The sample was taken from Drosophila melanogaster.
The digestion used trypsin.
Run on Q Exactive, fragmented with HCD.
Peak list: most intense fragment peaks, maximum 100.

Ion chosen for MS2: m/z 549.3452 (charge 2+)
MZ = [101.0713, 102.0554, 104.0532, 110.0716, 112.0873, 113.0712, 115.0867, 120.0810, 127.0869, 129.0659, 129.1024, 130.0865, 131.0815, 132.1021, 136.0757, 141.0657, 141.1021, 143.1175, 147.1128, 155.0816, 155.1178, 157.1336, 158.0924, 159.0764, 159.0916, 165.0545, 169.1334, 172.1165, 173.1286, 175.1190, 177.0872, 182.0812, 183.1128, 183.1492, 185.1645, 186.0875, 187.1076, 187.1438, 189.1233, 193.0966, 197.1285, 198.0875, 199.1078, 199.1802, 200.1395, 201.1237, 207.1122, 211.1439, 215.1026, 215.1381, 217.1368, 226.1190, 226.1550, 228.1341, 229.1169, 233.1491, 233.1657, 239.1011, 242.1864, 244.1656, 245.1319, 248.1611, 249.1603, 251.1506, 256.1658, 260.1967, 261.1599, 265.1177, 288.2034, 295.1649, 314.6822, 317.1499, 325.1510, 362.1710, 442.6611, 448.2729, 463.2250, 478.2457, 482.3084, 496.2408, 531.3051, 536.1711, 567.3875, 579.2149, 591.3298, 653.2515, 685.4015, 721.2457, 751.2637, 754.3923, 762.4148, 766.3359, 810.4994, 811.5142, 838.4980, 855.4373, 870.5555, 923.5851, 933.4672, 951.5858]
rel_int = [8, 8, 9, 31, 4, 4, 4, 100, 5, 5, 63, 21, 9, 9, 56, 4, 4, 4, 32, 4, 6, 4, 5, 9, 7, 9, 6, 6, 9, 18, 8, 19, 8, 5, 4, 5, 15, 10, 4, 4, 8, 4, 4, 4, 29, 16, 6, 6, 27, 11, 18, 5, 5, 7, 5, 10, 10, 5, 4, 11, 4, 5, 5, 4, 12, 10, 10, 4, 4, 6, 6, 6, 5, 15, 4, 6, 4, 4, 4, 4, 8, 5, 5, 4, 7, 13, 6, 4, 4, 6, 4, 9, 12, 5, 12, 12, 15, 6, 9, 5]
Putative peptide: NIFRPPILK (probable)
Modifications: none
Chemical formula: C53H88N14O11
Intensity explained: 34%
Precursor neutral mass: 1096.676 Da
Order not fixed by the main ion series: N1-I2, F3-R4, P6-I7
Assigned peaks: immonium R-NH3 112.09 | immonium F 120.08 | y1-H2O 129.10 | y1-NH3 130.09 | y1 147.11 | a2 200.14 | b2 228.13 | y2-H2O 242.19 | y2 260.20 | b5(2+) 314.68 | b4 531.31 | y5 567.39 | a7 810.50 | b7 838.50 | y7 870.56 | a8 923.59 | b8 951.59